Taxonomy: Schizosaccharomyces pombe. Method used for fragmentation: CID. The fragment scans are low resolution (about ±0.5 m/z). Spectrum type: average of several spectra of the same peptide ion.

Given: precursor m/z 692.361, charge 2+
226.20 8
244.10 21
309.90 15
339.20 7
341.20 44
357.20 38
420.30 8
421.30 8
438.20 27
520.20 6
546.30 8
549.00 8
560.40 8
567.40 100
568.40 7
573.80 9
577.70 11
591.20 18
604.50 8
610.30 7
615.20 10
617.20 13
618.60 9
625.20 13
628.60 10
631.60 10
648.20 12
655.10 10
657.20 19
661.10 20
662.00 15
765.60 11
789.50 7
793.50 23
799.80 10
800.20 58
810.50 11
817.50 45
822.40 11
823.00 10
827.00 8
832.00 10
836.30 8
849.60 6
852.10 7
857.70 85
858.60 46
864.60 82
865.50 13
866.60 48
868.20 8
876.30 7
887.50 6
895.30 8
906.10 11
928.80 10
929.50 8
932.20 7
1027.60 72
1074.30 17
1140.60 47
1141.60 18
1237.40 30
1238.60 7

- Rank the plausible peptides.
  NELYALLEQYK (confidence 99%)

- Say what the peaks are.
  226.20 is b2-H2O, 244.10 is b2, 339.20 is b3-H2O, 357.20 is b3, 420.30 is y3-H2O, 421.30 is y3-NH3, 438.20 is y3, 520.20 is b4, 567.40 is y4, 568.40 is y4 isotope, 591.20 is b5, 789.50 is a7, 793.50 is y6, 817.50 is b7, 864.60 is y7, 865.50 is y7 isotope, 929.50 is b8-NH3, 1027.60 is y8, 1140.60 is y9, 1141.60 is y9 isotope